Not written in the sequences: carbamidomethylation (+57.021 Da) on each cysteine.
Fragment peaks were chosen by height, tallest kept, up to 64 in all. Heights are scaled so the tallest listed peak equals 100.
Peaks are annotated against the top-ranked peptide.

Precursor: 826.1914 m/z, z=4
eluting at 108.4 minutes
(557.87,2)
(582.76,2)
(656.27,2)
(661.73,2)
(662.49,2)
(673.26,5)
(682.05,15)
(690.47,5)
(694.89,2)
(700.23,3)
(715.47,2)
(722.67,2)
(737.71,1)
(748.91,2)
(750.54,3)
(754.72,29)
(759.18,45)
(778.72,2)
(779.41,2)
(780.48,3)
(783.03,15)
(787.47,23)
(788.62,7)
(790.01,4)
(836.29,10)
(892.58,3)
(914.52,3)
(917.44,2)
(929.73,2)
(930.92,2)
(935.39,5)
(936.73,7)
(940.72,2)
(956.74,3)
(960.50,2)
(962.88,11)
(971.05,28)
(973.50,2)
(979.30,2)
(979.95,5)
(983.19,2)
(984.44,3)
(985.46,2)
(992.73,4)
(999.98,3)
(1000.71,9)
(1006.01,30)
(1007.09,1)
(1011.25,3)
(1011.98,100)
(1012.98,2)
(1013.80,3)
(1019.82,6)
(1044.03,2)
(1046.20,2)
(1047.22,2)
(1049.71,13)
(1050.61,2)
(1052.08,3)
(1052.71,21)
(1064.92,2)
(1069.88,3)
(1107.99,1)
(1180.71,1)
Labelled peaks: [(673.26, "y6"), (935.39, "y8 +FD"), (682.05, "y12^2"), (1011.98, "y29^3"), (971.05, "b20^2"), (962.88, "b28^3"), (656.27, "y6-17")]
Proposed peptides:
1. GVLPGAGTSFVKASLRLGDIPTNN(+0.98)FDQKLGVE (prob. 0.45)
2. GVLPGAGTSFVKASLRLGDIPTN(+0.98)NFDQKLGVE (prob. 0.15)
3. none of these (prob. 0.40)
Same sequence; the site is what is uncertain.

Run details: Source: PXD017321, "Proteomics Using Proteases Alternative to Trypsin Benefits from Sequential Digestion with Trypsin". The sample was obtained from Schizosaccharomyces pombe OY26. Sample conditions: strain: oy26; material: whole cell lysate; extract: in-gel digest with GluC. enzyme=Glu-C. MS/MS on LTQ Orbitrap Elite, fragmentation by CID. Fragment m/z values are accurate only to about 0.5.